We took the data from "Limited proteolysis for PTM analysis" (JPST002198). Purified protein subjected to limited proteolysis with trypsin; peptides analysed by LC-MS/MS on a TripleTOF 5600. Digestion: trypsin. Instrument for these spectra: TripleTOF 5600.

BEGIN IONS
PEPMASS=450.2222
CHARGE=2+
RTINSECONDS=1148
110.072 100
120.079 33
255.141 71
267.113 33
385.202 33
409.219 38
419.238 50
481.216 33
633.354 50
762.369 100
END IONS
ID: HEVDFPR (probable)
Molecular formula: C40H58N12O12
Calculated mass: 898.4297 Da
Precursor error: +0.1 ppm
Intensity explained: 72%
Cleavages seen: 3 of 6
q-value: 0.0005
From protein: L-serine dehydratase 1 (sdaA, P16095)
Location: 103-109
Species: Escherichia coli
Observed mass: 898.430 Da
Peak assignments: 110.072 = immonium H, 120.079 = immonium F, 255.141 = y2-17, 267.113 = b2, 419.238 = y3, 762.369 = y6